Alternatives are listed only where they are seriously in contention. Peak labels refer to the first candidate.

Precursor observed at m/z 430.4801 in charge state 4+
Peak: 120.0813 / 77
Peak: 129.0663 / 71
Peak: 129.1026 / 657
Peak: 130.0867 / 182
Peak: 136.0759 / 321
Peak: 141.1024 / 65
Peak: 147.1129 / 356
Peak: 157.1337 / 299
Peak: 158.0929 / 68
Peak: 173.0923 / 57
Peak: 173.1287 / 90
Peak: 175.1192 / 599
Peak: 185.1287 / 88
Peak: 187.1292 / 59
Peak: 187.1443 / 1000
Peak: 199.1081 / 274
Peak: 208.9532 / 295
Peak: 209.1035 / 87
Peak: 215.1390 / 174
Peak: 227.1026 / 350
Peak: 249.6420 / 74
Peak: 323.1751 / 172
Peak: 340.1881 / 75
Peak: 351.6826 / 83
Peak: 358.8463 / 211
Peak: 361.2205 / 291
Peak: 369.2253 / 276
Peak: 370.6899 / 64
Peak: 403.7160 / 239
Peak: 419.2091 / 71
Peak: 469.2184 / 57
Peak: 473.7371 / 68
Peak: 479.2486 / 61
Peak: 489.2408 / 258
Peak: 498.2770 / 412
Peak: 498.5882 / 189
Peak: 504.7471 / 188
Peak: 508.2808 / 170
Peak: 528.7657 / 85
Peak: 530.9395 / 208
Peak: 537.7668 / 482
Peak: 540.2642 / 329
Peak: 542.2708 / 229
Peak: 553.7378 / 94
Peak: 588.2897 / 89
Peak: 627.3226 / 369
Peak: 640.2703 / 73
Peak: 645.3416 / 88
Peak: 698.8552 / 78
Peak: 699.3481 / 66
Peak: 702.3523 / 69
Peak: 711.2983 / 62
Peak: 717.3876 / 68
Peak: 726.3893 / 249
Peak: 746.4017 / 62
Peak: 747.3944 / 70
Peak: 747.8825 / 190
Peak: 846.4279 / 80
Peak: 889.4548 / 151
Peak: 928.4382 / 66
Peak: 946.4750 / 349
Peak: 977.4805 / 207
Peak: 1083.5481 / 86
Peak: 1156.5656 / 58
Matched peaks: 175.12 = y1 | 361.22 = y3 | 498.28 = y4 | 249.64 = y4^2 | 627.32 = y5 | 726.39 = y6 | 889.45 = y7 | 946.48 = y8 | 473.74 = y8^2 | 542.27 = y9^2 | 698.86 = y12^2 | 498.59 = y13^3 | 530.94 = y14^3 | 158.09 = y1-NH3 | 340.19 = int(PEI) | 508.28 = int(PPEIA) | 136.08 = imm Y
Match: KPPEIAHGYVEHSVR (99%)
Molecular formula: C77H119N23O22
Theoretical neutral mass: 1717.8900 Da
Precursor error: +0.8 ppm
Explained intensity: 32%
Observed mass: 1717.891 Da
Order not fixed by the main ion series: E4-A6, S13-V14

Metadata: The sample comes from Homo sapiens. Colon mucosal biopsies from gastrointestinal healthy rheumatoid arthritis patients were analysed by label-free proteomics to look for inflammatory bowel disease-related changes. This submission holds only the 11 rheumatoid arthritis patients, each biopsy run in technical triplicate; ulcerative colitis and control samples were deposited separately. Sample details: material: colon mucosa biopsy; clinical group: rheumatoid arthritis, gastrointestinal healthy; method: label-free LC-MS/MS, Q Exactive Plus, positive DDA. Fragmented by HCD.